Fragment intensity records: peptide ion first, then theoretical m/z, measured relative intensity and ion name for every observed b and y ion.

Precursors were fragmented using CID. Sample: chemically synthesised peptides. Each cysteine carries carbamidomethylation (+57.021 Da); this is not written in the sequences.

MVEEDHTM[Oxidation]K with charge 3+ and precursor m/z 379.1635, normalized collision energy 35
147.113 5 y1
198.102 1 y3++
231.116 10 b2
266.631 3 y4++
294.148 1 y2
324.145 7 y5++
360.159 6 b3
388.666 2 y6++
395.196 2 y3
421.671 3 b7++
453.187 42 y7++
489.201 1 b4
495.189 7 b8++
502.721 100 y8++
532.255 1 y4
604.228 1 b5
647.282 1 y5
741.287 1 b6
776.324 1 y6
842.335 1 b7
905.367 1 y7

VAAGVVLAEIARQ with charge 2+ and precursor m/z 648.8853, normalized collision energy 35
242.150 1 b3
299.171 1 b4
303.178 3 y2
344.193 1 y6++
374.215 2 y3
398.240 5 b5
450.269 1 y8++
487.299 2 y4
497.308 4 b6
563.833 1 y11++
575.851 100 b12++
599.351 4 y12++
610.392 7 b7
616.341 3 y5
681.429 6 b8
687.378 4 y6
800.462 3 y7
810.472 4 b9
899.531 4 y8
923.556 7 b10
994.593 15 b11
998.599 1 y9
1055.621 1 y10
1126.658 1 y11
1150.694 12 b12
1197.695 1 y12

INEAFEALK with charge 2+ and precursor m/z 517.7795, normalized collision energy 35
147.113 1 y1
228.134 29 b2
260.197 3 y2
304.176 1 y5++
331.234 7 y3
357.177 18 b3
404.216 1 y7++
428.214 10 b4
460.277 17 y4
461.237 11 y8++
575.282 3 b5
607.345 54 y5
678.382 47 y6
704.325 2 b6
775.362 3 b7
807.425 100 y7
888.446 6 b8
921.468 27 y8

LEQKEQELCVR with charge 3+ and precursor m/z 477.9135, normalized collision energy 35
175.119 1 y1
217.613 1 y3++
243.134 17 b2
250.147 1 b4++
274.155 3 y4++
274.187 3 y2
314.669 1 b5++
338.676 1 y5++
371.193 2 b3
378.698 2 b6++
402.705 1 y6++
434.218 13 y3
443.219 3 b7++
499.761 3 b8++
531.274 7 y8++
547.302 7 y4
579.777 1 b9++
595.303 100 y9++
628.330 1 b5
629.311 1 b10++
659.825 28 y10++
676.345 4 y5
756.389 1 b6
804.403 1 y6
885.431 2 b7
933.446 1 y7
998.515 1 b8
1061.541 1 y8
1158.546 1 b9

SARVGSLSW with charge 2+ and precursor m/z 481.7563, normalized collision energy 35
159.076 4 b2
205.097 45 y1
236.137 1 b5++
279.653 1 b6++
292.129 49 y2
315.178 15 b3
336.195 1 b7++
379.711 4 b8++
405.213 5 y3
414.246 8 b4
438.240 1 y8++
471.267 7 b5
492.245 3 y4
549.267 4 y5
558.299 9 b6
648.335 12 y6
671.383 65 b7
758.416 100 b8
804.436 6 y7
875.473 1 y8

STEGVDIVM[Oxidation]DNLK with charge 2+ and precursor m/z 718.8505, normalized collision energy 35
260.197 1 y2
318.130 2 b3
368.189 1 y6++
374.240 5 y3
375.151 5 b4
474.219 14 b5
482.244 1 y8++
489.267 13 y4
531.779 1 y9++
560.289 1 y10++
589.246 10 b6
624.811 35 y11++
636.302 39 y5
675.334 5 y12++
702.330 22 b7
735.371 62 y6
801.399 8 b8
848.455 29 y7
948.434 6 b9
963.482 100 y8
1062.550 9 y9
1063.461 8 b10
1119.571 24 y10
1177.504 2 b11
1248.614 4 y11
1290.588 5 b12
1349.662 1 y12

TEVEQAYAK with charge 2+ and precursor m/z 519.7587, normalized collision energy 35
147.113 1 y1
218.150 4 y2
231.098 44 b2
330.166 11 b3
381.213 6 y3
404.714 3 y7++
452.250 6 y4
459.209 5 b4
469.235 1 y8++
580.309 10 y5
587.267 2 b5
658.304 4 b6
709.352 33 y6
808.420 100 y7
821.368 5 b7
892.405 5 b8
937.463 1 y8

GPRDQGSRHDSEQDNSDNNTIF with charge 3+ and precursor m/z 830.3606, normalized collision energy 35
279.170 4 y2
306.148 1 b6++
311.183 1 b3
380.218 1 y3
426.210 16 b4
427.715 4 b8++
494.261 1 y4
496.244 3 b9++
553.758 29 b10++
554.268 29 b5
597.274 3 b11++
608.304 2 y5
611.290 2 b6
661.795 9 b12++
698.322 23 b7
723.331 100 y6
725.825 63 b13++
783.338 41 b14++
810.363 3 y7
840.359 9 b15++
854.423 1 b8
883.875 10 b16++
896.380 1 y15++
924.406 8 y8
939.896 1 y16++
941.389 79 b17++
968.407 2 y17++
991.482 1 b9
998.410 32 b18++
1032.436 11 y18++
1039.433 2 y9
1055.432 40 b19++
1089.950 4 y19++
1105.956 85 b20++
1106.509 85 b10
1162.498 28 b21++
1167.491 2 y10
1193.541 1 b11
1216.526 1 y21++
1296.534 1 y11
1322.583 1 b12
1383.566 4 y12
1498.593 1 y13
1565.669 1 b14
1635.652 1 y14

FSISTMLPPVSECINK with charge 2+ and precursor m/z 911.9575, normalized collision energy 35
261.156 1 y2
348.192 1 b3
374.240 1 y3
435.224 1 b4
522.263 1 y9++
534.270 1 y4
536.271 1 b5
578.805 1 y10++
644.325 1 y11++
663.313 1 y5
667.312 4 b6
694.849 1 y12++
750.345 6 y6
780.396 10 b7
794.907 1 y14++
838.423 1 y15++
849.413 1 y7
877.449 1 b8
946.466 2 y8
974.502 1 b9
1043.519 100 y9
1073.570 4 b10
1156.603 14 y10
1160.602 1 b11
1287.644 3 y11
1289.645 1 b12
1388.691 2 y12
1449.675 1 b13
1475.723 2 y13
1562.759 1 b14
1588.807 1 y14
1676.802 1 b15

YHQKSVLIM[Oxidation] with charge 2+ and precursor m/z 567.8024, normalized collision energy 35
166.053 15 y1
279.137 33 y2
279.145 33 b4++
301.130 92 b2
353.712 1 y6++
372.195 1 b6++
392.221 15 y3
417.741 1 y7++
429.188 31 b3
485.279 57 b8++
486.271 59 y8++
491.290 10 y4
557.283 7 b4
578.322 4 y5
644.315 5 b5
706.417 27 y6
743.383 16 b6
834.475 100 y7
856.468 49 b7
969.552 68 b8

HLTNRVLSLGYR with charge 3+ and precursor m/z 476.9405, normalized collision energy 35
169.595 1 y2++
175.119 1 y1
251.150 16 b2
254.648 1 y4++
298.164 1 y5++
311.675 3 b5++
338.182 1 y2
352.198 1 b3
361.209 2 b6++
395.204 3 y3
417.751 4 b7++
461.267 2 b8++
466.241 1 b4
508.288 1 y4
517.809 2 b9++
539.312 4 y9++
546.320 3 b10++
589.836 100 y10++
595.320 6 y5
622.342 1 b5
627.851 2 b11++
646.378 68 y11++
708.404 3 y6
721.410 1 b6
807.472 2 y7
834.494 1 b7
921.526 1 b8
1034.611 1 b9
1091.632 1 b10

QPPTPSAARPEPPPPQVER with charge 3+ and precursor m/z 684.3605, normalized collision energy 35
226.119 1 b2
266.148 1 y4++
304.162 1 y2
314.674 1 y5++
323.171 1 b3
363.201 1 y6++
403.230 1 y3
411.727 2 y7++
424.219 1 b4
460.253 18 y8++
502.270 1 b10++
521.272 1 b5
531.289 1 y4
566.791 2 b11++
573.301 5 y10++
608.304 3 b6
628.341 2 y5
651.352 12 y11++
663.844 8 b13++
679.341 1 b7
686.870 1 y12++
712.370 1 b14++
722.389 5 y13++
725.394 2 y6
750.378 1 b8
765.905 2 y14++
814.431 68 y15++
822.447 3 y7
864.955 2 y16++
874.460 2 b17++
906.479 1 b9
913.481 100 y17++
919.500 9 y8
962.008 1 y18++
1003.532 1 b10
1048.542 1 y9
1132.575 1 b11
1145.595 2 y10
1229.627 1 b12
1301.696 1 y11
1326.680 1 b13
1423.733 1 b14

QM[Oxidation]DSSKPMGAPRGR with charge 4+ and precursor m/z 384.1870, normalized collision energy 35
116.574 1 y2++
130.085 1 y3+++
175.119 1 y1
186.115 1 y5+++
205.122 1 y6+++
232.140 1 y2
243.151 1 y4++
248.803 1 y7+++
276.101 1 b2
281.154 46 y8+++
307.180 6 y6++
323.852 9 y9+++
347.147 1 b6++
352.863 8 y10+++
381.873 1 y11+++
388.242 1 y3
391.128 1 b3
420.216 41 y12+++
421.227 100 y8++
434.869 1 b12+++
461.194 2 b8++
469.227 3 y13+++
478.160 1 b4
485.274 7 y9++
485.294 7 y4
489.705 1 b9++
525.223 1 b10++
565.192 1 b5
613.353 1 y6
629.820 1 y12++
693.287 1 b6
703.337 1 y13++
744.393 1 y7
841.446 1 y8
921.380 1 b8